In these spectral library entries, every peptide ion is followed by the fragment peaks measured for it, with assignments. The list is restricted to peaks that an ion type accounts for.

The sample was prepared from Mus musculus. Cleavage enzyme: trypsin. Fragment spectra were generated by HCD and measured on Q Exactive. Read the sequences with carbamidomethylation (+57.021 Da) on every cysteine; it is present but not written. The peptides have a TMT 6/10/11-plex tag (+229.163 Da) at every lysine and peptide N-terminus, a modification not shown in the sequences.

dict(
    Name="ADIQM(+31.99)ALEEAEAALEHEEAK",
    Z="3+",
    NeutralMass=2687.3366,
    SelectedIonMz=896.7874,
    mzs=np.array([102.055, 110.072, 157.134, 185.129, 201.087, 230.170, 239.114, 241.082, 243.134, 249.098, 259.093, 267.109, 272.124, 301.207, 312.119, 330.129, 376.276, 378.141, 396.151, 416.234, 421.732, 447.313, 529.318, 558.346, 576.355, 657.377, 687.386, 705.398, 820.408, 842.455, 891.445, 953.491, 971.499, 1004.529, 1084.582, 1133.574, 1262.614]),
    intensities=np.array([15, 49, 8, 10, 26, 100, 8, 13, 19, 19, 24, 23, 9, 11, 13, 12, 73, 11, 8, 40, 27, 59, 23, 9, 64, 39, 14, 49, 37, 40, 78, 10, 21, 40, 11, 17, 12]),
    label=["immonium E", "immonium H", "int. AL-CO", "int. AL", "int. EA", "whole tag", "int. EH-CO", "int. EE-H2O", "int. LE", "int. EH-H2O", "int. EE", "int. EH", "int. AEA", "b(1)", "int. EEA-H2O", "int. EEA", "y(1)", "int. EHE-H2O", "int. EHE", "b(2)", "y(5)++", "y(2)", "b(3)", "y(3)-H2O", "y(3)", "b(4)", "y(4)-H2O", "y(4)", "b(5)", "y(5)", "b(6)", "y(6)-H2O", "y(6)", "b(7)", "y(7)", "b(8)", "b(9)"]
)
Certainty: fairly confident, 90%

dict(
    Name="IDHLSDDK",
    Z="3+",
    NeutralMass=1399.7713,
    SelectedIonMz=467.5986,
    mzs=np.array([110.072, 173.129, 201.124, 203.067, 225.099, 230.171, 251.151, 253.093, 289.168, 298.174, 315.260, 343.255, 376.276, 458.282, 491.303, 567.346, 577.331, 595.341, 606.331, 675.351, 693.362, 806.447]),
    intensities=np.array([62, 2, 2, 2, 2, 34, 2, 2, 3, 20, 6, 10, 37, 100, 20, 16, 5, 35, 11, 2, 24, 1]),
    label=["immonium H", "int. LS-CO", "int. LS", "int. SD", "int. DH-CO", "whole tag", "int. HL", "int. DH", "b(3)-H2O++", "b(3)++", "a(1)", "b(1)", "y(1)", "b(2)", "y(2)", "a(3)", "b(3)-H2O", "b(3)", "y(3)", "y(4)-H2O", "y(4)", "y(5)"]
)
Certainty: confident, 99%

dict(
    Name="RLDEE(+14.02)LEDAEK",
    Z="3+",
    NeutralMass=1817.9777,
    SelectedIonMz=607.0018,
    mzs=np.array([102.055, 193.640, 230.170, 307.695, 372.216, 376.276, 443.745, 487.310, 500.289, 505.318, 564.810, 565.311, 576.356, 597.356, 614.382, 622.322, 691.382, 726.398, 743.428, 820.425, 869.456, 886.485]),
    intensities=np.array([11, 9, 100, 71, 29, 54, 16, 5, 6, 17, 7, 9, 29, 9, 10, 18, 14, 13, 4, 7, 10, 11]),
    label=["immonium E", "b(1)++", "whole tag", "b(3)++", "b(4)++", "y(1)", "b(5)++", "y(2)-H2O", "b(6)++", "y(2)", "b(7)++", "b(7)++ M+1", "y(3)", "b(3)-NH3", "b(3)", "b(8)++", "y(4)", "b(4)-NH3", "b(4)", "y(5)", "b(5)-NH3", "b(5)"]
)
Certainty: fairly confident, 90%

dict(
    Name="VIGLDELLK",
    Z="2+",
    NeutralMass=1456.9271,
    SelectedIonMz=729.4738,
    mzs=np.array([143.118, 171.113, 230.170, 245.077, 286.140, 301.244, 329.239, 358.161, 359.250, 376.276, 399.224, 414.328, 415.183, 442.323, 471.351, 489.360, 499.345, 584.434, 602.445, 612.429, 713.477, 727.456, 731.487, 828.505, 846.514, 856.498, 941.585, 959.598, 969.583, 1016.620, 1082.667, 1129.705]),
    intensities=np.array([1, 2, 100, 3, 1, 35, 54, 2, 1, 38, 1, 4, 1, 17, 1, 16, 15, 4, 11, 6, 3, 19, 14, 3, 6, 17, 2, 2, 10, 10, 4, 8]),
    label=["int. IG-CO", "int. IG", "whole tag", "int. DE", "int. GLD", "a(1)", "b(1)", "int. LDE", "y(1)-NH3", "y(1)", "int. IGLD", "a(2)", "int. GLDE", "b(2)", "a(3)", "y(2)", "b(3)", "y(3)-H2O", "y(3)", "b(4)", "y(4)-H2O", "b(5)", "y(4)", "y(5)-H2O", "y(5)", "b(6)", "y(6)-H2O", "y(6)", "b(7)", "y(7)", "b(8)", "y(8)"]
)
Certainty: confident, 99%